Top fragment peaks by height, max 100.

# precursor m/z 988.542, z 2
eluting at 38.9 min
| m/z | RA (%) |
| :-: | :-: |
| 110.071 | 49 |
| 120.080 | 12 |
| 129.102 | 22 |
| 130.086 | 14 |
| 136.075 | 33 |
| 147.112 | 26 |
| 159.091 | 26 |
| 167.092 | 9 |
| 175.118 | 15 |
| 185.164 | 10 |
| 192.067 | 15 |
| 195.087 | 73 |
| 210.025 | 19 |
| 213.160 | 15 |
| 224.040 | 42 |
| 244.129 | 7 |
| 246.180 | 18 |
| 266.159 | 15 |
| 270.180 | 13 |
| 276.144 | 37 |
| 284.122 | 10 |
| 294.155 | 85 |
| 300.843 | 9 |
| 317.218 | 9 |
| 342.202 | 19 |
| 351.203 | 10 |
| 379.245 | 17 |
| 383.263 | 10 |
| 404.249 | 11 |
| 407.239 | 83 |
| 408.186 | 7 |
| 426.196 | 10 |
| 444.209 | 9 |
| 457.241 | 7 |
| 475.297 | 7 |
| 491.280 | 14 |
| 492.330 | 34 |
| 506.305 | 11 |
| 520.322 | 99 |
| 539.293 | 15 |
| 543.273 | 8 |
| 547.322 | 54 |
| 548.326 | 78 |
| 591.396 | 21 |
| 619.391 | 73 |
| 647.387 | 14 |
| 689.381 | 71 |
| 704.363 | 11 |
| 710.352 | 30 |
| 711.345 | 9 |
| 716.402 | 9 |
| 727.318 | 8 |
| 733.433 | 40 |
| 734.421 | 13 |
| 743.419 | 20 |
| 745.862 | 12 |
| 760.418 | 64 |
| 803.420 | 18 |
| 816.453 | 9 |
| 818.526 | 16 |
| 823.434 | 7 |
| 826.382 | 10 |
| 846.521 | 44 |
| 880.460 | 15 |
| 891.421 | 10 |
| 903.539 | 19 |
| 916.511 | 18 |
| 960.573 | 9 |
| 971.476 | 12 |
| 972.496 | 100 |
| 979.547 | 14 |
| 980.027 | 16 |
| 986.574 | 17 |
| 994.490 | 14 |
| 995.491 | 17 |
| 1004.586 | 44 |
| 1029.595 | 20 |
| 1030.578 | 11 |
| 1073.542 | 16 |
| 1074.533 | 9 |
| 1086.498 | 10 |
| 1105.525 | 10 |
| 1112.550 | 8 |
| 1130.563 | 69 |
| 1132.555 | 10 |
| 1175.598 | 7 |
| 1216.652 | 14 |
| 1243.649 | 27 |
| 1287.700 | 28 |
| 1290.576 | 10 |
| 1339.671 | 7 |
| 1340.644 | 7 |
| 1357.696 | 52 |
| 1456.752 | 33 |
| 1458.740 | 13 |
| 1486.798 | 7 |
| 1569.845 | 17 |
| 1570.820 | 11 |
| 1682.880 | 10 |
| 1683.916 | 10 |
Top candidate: HGVLLVNLGTPDAPTSSAVK, 99%
Modifications: none; Share of listed intensity explained: 64%; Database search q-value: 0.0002
Identified fragments: 110.07 imm H; 129.10 y1-H2O; 130.09 y1-NH3; 147.11 y1; 167.09 a2; 185.16 internal VL-CO; 195.09 b2; 213.16 internal VL; 246.18 y2; 266.16 a3; 270.18 internal GVL; 276.14 b3-H2O; 284.12 internal PDA; 294.16 b3; 317.22 y3; 379.25 a4; 383.26 internal GVLL; 404.25 y4; 407.24 b4; 444.21 internal PTSSA; 491.28 y5; 492.33 a5; 520.32 b5; 543.27 internal PTSSAV; 591.40 a6; 619.39 b6; 689.38 y7; 716.40 b7-NH3; 733.43 b7; 760.42 y8; 818.53 a8; 846.52 b8; 903.54 b9; 972.50 y10; 980.03 parent-NH3++; 986.57 b10-H2O; 1004.59 b10; 1073.54 y11; 1112.55 y12-H2O; 1130.56 y12; 1243.65 y13; 1287.70 b13; 1339.67 y14-H2O; 1357.70 y14; 1456.75 y15; 1569.85 y16

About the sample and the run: The peptides result from digestion with trypsin. Data acquired on Q Exactive HF.